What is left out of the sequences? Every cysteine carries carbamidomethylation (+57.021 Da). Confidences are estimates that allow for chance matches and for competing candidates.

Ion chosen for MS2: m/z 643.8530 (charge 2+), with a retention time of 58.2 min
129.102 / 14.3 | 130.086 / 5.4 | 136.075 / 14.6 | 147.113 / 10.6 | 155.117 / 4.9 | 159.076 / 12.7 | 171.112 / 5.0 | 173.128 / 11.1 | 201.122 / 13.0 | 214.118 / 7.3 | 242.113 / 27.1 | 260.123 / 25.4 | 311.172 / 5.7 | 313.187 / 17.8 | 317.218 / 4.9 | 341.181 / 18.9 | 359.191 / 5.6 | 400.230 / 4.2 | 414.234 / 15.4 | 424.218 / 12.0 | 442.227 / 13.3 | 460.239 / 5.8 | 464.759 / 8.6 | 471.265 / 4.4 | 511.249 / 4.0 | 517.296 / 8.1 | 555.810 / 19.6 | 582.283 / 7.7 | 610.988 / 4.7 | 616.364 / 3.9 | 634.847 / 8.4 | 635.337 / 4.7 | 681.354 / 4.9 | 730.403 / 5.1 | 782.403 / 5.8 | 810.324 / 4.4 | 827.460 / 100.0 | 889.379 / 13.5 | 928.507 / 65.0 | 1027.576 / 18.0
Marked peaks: 147.113 -> y1, 317.218 -> y3, 517.296 -> y5, 616.364 -> y6, 730.403 -> y7, 827.460 -> y8, 414.234 -> y8^2+, 928.507 -> y9, 464.759 -> y9^2+, 1027.576 -> y10, 159.076 -> b2, 260.123 -> b3, 359.191 -> b4, 460.239 -> b5, 129.102 -> y1-H2O, 130.086 -> y1-NH3, 555.810 -> y11-H2O^2+, 242.113 -> b3-H2O, 341.181 -> b4-H2O, 442.227 -> b5-H2O, 634.847 -> parent-H2O^2+, 635.337 -> parent-NH3^2+, 171.112 -> int. VA, 173.128 -> int. TV-CO, 201.122 -> int. TV, 214.118 -> int. NV, 311.172 -> int. PNV, 511.249 -> int. PNVAE, 582.283 -> int. PNVAEA
Candidate: TGTVTPNVAEAVK
Confidence in the match: 0.99
Mods: none
Mass error: +2.8 ppm
Matched intensity: 83%
Bond coverage: 9 of 12

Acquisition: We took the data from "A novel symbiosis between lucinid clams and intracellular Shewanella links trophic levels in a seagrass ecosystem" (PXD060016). Sample details: organism: Loripes orbiculatus with symbionts (Candidatus Thiodiazotropha taylori, Shewanella sp.); material: gill tissue; setting: intertidal seagrass sediment. Protein cleavage by trypsin. Instrument = Q Exactive HF; fragmentation = HCD.